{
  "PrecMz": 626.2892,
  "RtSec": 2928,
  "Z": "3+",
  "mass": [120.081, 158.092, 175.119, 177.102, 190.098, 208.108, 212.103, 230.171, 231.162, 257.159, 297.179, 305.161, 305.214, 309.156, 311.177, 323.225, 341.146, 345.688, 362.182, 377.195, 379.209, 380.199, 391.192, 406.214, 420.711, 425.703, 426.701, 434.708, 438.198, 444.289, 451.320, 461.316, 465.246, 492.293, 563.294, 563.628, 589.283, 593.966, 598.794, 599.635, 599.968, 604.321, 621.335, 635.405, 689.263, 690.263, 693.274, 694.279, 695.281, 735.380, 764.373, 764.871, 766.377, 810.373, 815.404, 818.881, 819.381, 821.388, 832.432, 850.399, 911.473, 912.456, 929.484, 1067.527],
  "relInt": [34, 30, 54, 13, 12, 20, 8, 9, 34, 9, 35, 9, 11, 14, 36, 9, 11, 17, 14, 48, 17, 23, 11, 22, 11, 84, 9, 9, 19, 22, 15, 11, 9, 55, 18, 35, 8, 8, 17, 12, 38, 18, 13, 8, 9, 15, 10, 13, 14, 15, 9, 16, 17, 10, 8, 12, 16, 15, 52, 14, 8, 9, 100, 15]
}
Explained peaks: 120.081 is immonium F, 158.092 is y1-NH3, 175.119 is y1, 212.103 is int PN, 231.162 is b1++, 305.161 is y2-NH3, 305.214 is intact tag, 309.156 is int PPN, 311.177 is b2++, 341.146 is int PNE, 362.182 is y3-NH3, 379.209 is y3, 391.192 is b3++, 425.703 is b4-H3PO4++, 438.198 is int PPNE, 461.316 is b1, 465.246 is y8++, 492.293 is y4, 604.321 is b2-NH3, 735.380 is y6, 815.404 is y7-NH3, 832.432 is y7, 850.399 is b4-H3PO4, 911.473 is y8-H2O, 912.456 is y8-NH3, 929.484 is y8
Call: (tmtpro)-RC(cam)C(cam)S(ph)PPNELGFR - 0.99
Mods: a TMTpro tag on the N-terminus, carbamidomethylation on C2, carbamidomethylation on C3 and phosphorylation on S4 | Monoisotopic mass: 1875.8446 Da | Matched intensity: 53% | Bond coverage: 9 of 11 | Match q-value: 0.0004 | Order not shown by the fragments: N7-E8, G10-F11

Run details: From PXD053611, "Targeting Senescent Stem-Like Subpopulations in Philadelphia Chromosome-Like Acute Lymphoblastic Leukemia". The sample was prepared from Mus musculus. Enzyme: trypsin. These are HCD spectra acquired on Q Exactive HF.